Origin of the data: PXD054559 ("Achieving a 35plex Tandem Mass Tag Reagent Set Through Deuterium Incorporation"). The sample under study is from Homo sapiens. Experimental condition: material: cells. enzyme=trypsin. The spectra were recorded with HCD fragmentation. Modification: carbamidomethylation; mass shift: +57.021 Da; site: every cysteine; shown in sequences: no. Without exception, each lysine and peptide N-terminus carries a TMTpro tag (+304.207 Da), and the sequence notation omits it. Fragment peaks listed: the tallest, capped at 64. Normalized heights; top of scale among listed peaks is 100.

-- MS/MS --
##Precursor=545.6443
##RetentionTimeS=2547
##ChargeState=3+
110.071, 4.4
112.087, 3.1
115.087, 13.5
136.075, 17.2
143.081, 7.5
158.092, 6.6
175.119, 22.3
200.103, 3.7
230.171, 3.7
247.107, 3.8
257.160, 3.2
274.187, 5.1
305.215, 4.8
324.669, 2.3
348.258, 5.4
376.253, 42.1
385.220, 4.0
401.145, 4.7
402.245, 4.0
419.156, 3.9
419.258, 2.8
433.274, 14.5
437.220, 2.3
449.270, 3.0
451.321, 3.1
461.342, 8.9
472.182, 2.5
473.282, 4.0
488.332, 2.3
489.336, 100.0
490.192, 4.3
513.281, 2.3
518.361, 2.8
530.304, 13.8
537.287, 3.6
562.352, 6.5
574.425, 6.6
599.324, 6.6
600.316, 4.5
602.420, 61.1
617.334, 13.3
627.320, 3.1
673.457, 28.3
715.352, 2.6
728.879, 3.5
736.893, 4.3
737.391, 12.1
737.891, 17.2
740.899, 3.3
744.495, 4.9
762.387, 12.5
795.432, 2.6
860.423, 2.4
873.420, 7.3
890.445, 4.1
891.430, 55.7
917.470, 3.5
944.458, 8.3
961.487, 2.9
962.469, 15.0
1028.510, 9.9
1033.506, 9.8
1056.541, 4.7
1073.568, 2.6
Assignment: ALIAAQ(-nh3)YSGAQVR (0.75)
Measured neutral mass: 1633.911 Da
Annotation: y1 (175.119), y2 (274.187), y3 (402.245), y4 (473.282), y5 (530.304), y6 (617.334), y8 (891.430), y9 (962.469), y10 (1033.506), b1 (376.253), b2 (489.336), b3 (602.420), b4 (673.457), b5 (744.495), y1-NH3 (158.092), y2-NH3 (257.160), y3-NH3 (385.220), y5-NH3 (513.281), y6-H2O (599.324), y7-H2O (762.387), y8-H2O (873.420), y9-H2O (944.458), a1 (348.258), a2 (461.342), a3 (574.425), AA-CO internal (115.087), AA internal (143.081), AQ internal (200.103), Q(-nh3)YSG internal (419.156), Imm-R-NH3 (112.087), Imm-Y (136.075), whole tag (305.215)